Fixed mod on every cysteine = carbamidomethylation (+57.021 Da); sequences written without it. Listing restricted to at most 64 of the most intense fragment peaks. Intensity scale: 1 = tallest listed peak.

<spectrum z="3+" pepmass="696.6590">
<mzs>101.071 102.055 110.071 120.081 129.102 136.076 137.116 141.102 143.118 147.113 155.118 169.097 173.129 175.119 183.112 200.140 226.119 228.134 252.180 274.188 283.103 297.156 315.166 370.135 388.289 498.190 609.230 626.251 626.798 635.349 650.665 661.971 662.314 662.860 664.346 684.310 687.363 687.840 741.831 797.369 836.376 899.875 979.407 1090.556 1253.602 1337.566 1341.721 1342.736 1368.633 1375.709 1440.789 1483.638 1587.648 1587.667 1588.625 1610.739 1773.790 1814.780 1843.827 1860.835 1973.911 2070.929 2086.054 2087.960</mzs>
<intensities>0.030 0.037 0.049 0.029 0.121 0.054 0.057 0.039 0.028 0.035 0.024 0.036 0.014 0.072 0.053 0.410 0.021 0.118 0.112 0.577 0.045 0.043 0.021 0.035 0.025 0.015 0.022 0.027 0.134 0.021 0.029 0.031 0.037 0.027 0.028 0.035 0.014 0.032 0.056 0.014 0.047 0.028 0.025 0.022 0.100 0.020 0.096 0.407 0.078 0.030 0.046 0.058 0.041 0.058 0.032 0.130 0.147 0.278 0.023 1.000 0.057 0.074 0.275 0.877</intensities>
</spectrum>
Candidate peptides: {"NISYKDDERYEQASDVR": "99%"}
Theoretical neutral mass: 2086.9556 Da
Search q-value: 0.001
Protein: TATA-box binding protein associated factor 4 (TAF4, E1BXA9)
Position in protein: 941-957
Species: Gallus gallus
Precursor neutral mass: 2086.955 Da
Order taken from the database: E8-D15
Peak labels: 175.119 y1, 274.188 y2, 626.798 y10^2, 684.310 y11^2, 741.831 y12^2, 1610.739 y13, 1773.790 y14, 1860.835 y15, 1973.911 y16, 228.134 b2, 315.166 b3, 836.376 b7, 1814.780 b15, 797.369 y13-NH3^2, 1843.827 y15-NH3, 297.156 b3-H2O, 200.140 a2, 2087.960 precursor, 101.071 Q immonium, 102.055 E immonium, 136.076 Y immonium

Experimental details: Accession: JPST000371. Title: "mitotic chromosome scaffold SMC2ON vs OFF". The sample was obtained from Gallus gallus. Recorded for this sample: material: mitotic chromosome scaffold; silac mix: SMC2 on versus SMC2 off. Peptides were produced with trypsin as the protease. Mass spectrometer: LTQ Orbitrap Velos.